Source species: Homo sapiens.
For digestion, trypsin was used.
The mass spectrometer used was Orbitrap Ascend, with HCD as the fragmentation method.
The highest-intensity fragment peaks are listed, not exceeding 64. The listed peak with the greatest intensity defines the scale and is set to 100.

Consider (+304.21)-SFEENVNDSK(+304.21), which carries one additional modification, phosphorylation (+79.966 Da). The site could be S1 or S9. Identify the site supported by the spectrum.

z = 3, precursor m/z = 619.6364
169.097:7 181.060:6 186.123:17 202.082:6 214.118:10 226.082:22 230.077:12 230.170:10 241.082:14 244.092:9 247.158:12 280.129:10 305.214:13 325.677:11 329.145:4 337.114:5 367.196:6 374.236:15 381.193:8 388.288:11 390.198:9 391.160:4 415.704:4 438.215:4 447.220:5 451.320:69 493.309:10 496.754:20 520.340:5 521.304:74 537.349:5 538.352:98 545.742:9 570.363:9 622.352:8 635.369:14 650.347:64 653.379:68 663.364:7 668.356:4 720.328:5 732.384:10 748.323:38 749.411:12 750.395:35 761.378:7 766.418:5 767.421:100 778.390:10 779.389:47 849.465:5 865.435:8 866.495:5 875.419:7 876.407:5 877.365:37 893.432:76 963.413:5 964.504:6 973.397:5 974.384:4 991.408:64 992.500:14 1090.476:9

S1 accounts for y2 at 538.352, y3 at 653.379 and y4 at 767.421, which S9 cannot do. It is on S1, making the peptide (+304.21)-S(+79.97)FEENVNDSK(+304.21).

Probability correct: 99%
Fragment matches: y1 at 451.320, y2 at 538.352, y3 at 653.379, y4 at 767.421, y5 at 866.495, b3 at 748.323, b4 at 877.365, b5 at 991.408, b6 at 1090.476, y2-18 at 520.340, y3-18 at 635.369, y4-18 at 749.411, y4-17 at 750.395, y5-17 at 849.465, b2-98 at 521.304, b3-98 at 650.347, b4-98 at 779.389, b5-98 at 893.432, b5-18 at 973.397, b5-17 at 974.384, b6-98 at 992.500, a3 at 720.328, a5 at 963.413, internal-NV-28 at 186.123, internal-ND-28 at 202.082, internal-NV at 214.118, internal-EN-18 at 226.082, internal-ND at 230.077, internal-EN at 244.092, internal-VND at 329.145, whole tag at 305.214